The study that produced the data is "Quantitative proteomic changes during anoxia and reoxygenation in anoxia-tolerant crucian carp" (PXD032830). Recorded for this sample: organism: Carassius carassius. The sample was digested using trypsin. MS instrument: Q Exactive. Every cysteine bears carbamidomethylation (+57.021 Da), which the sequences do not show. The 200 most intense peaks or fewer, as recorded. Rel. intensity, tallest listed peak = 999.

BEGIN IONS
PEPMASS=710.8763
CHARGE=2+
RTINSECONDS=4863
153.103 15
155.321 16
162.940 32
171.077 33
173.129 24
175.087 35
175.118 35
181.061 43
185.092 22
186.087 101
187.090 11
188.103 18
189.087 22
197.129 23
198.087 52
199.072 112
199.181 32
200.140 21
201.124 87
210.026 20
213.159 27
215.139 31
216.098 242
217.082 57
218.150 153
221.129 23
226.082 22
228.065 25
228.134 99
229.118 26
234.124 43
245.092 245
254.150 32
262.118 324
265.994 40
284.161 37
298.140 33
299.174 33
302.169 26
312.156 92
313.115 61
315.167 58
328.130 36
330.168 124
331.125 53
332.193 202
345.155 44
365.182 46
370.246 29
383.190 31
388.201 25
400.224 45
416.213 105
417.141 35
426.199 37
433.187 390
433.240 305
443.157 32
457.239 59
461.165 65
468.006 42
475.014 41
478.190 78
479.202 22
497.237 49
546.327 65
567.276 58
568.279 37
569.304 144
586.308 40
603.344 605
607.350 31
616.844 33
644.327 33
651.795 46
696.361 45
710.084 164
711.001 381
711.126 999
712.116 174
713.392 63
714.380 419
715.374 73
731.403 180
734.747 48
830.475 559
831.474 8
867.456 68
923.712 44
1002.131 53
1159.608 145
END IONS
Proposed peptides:
1. FNTDIVQGLTNAK (confidence 99%)
Modifications: none
Theoretical neutral mass: 1419.7358 Da
Matched intensity: 54%
Order taken from the database: F1-N2, T3-D4, A12-K13
Labelled peaks:
218.150  y2 +AK
332.193  y3 +N
433.240  y4 +T
546.327  y5 +L
603.344  y6 +G
731.403  y7 +Q
830.475  y8 +V
262.118  b2 +FN
478.190  b4 +TD
200.140  y2-H2O
201.124  y2-NH3
315.167  y3-NH3
416.213  y4-NH3
713.392  y7-H2O
714.380  y7-NH3
245.092  b2-NH3
345.155  b3-H2O
461.165  b4-NH3
234.124  a2
186.087  QG internal
188.103  NT-CO internal
189.087  TD-CO internal
197.129  LT-H2O internal
198.087  NT-H2O internal
199.072  TD-H2O internal
213.159  IV internal
215.139  LT internal
216.098  NT internal
217.082  TD internal
228.134  VQ internal
229.118  DI internal
299.174  QGL internal
312.156  TDI-H2O internal
313.115  NTD-H2O internal
330.168  TDI internal
331.125  NTD internal
187.090  QG internal M+1
831.474  y8 M+1